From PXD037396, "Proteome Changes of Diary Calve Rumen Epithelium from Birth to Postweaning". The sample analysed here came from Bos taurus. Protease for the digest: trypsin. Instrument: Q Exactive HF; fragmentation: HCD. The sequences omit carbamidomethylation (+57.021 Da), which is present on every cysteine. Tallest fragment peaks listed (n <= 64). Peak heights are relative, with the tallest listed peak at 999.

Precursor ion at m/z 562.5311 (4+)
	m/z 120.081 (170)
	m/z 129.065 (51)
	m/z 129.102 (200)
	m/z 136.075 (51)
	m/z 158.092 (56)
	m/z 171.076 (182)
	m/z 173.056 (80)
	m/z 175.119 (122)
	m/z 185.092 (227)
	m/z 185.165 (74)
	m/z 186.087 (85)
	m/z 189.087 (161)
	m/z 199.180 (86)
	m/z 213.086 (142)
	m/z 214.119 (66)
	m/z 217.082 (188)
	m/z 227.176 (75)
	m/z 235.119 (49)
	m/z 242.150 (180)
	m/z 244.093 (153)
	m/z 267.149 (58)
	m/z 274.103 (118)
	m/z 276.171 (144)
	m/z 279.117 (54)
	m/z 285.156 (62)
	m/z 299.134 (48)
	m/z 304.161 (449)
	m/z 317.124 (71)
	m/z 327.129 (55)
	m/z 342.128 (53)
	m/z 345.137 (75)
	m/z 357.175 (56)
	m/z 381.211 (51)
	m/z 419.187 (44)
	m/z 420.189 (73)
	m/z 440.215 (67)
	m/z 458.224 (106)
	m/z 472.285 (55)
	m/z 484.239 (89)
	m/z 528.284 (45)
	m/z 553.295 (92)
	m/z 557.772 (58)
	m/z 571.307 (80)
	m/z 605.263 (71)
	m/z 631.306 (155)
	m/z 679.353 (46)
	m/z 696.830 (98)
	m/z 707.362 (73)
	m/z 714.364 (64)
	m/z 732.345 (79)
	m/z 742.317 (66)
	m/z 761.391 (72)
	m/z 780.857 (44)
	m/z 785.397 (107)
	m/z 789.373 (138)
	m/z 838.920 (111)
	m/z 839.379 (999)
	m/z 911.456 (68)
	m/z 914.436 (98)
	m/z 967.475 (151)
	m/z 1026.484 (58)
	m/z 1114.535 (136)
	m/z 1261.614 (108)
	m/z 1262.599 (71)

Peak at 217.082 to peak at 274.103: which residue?
Measured gap 57.021 versus residue mass 57.021: a match to glycine (G).

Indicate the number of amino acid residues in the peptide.
19 residues long.

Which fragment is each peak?
175.119: y1 +R, 304.161: y2 +E, 419.187: y3 +D, 605.263: y4 +W, 742.317: y5 +H, 839.379: y6 +P, 420.189: y6^2, 967.475: y7 +K, 484.239: y7^2, 1114.535: y8 +F, 557.772: y8^2, 1261.614: y9 +F, 631.306: y9^2, 696.830: y10^2 +M, 732.345: y11^2 +A, 789.373: y12^2 +N, 217.082: b2 +TD, 274.103: b3 +G, 345.137: b4 +A, 458.224: b5 +L, 571.307: b6 +L, 158.092: y1-NH3, 780.857: y12-NH3^2, 327.129: b4-H2O, 440.215: b5-H2O, 553.295: b6-H2O, 189.087: a2, 129.065: int(GA), 173.056: int(DG), 186.087: int(NA), 199.180: int(LL-CO), 214.119: int(VN), 227.176: int(LL), 235.119: int(PH), 242.150: int(GAL), 244.093: int(DGA), 276.171: int(FK), 279.117: int(MF), 285.156: int(VNA), 357.175: int(DGAL), 120.081: imm. F

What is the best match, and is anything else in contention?
TDGALLVNAMFFKPHWDER
Estimated confidence: secure, 99%

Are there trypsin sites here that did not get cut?
Count: 0.

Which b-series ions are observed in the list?
b2, b3, b4, b5 and b6.

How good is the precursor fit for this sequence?
The m/z calculates to 562.5308, so the error is +0.5 ppm.